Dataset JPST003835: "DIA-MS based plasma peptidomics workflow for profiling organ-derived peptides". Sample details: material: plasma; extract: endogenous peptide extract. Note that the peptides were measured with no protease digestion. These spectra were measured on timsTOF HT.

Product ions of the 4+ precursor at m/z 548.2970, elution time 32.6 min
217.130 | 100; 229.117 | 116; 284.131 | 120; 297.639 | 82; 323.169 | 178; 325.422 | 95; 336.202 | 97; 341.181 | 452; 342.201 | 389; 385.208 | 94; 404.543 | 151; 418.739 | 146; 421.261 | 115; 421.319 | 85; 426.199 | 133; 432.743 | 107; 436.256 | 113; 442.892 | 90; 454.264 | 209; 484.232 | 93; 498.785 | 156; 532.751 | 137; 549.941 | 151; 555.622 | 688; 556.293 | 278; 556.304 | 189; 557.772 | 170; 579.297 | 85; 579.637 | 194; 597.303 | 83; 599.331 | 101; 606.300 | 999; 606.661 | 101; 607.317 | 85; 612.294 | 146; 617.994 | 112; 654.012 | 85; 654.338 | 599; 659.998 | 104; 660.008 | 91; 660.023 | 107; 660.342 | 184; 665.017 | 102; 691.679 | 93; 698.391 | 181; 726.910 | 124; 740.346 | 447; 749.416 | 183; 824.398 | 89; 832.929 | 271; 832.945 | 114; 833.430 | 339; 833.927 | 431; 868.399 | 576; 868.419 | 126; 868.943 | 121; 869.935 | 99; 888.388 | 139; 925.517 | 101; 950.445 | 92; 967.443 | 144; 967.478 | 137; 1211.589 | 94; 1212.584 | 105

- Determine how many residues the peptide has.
  Its length is 19 residues.

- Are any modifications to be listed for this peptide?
  Nope.

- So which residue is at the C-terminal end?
  Glutamine, written Q.

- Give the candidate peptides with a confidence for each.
  LVELAPDKLPFVQENGRHQ
Estimated confidence: near certain

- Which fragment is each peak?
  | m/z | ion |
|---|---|
| 229.117 | int(VE) |
| 284.131 | y2 |
| 297.639 | y5-NH3^2+ |
| 341.181 | int(PDK) |
| 342.201 | b3 |
| 454.264 | int(PDKL) |
| 484.232 | y8^2+ |
| 555.622 | y14^3+ |
| 557.772 | y9^2+ |
| 579.297 | y15^3+ |
| 597.303 | y10-H2O^2+ |
| 606.300 | y10^2+ |
| 654.338 | y11-NH3^2+ |
| 660.008 | y17^3+ |
| 660.342 | y17^3+ isotope |
| 740.346 | y6 |
| 832.929 | y14^2+ |
| 833.430 | y14^2+ isotope |
| 833.927 | y14^2+ 2nd isotope |
| 868.399 | y7 |
| 950.445 | y8-NH3 |
| 967.478 | y8 |
| 1211.589 | y10 |
| 1212.584 | y10 isotope |

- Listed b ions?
  b3.

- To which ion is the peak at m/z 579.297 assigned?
  m/z 579.297 represents y15^3+, namely the last 15 residues (APDKLPFVQENGRHQ), charge 3+.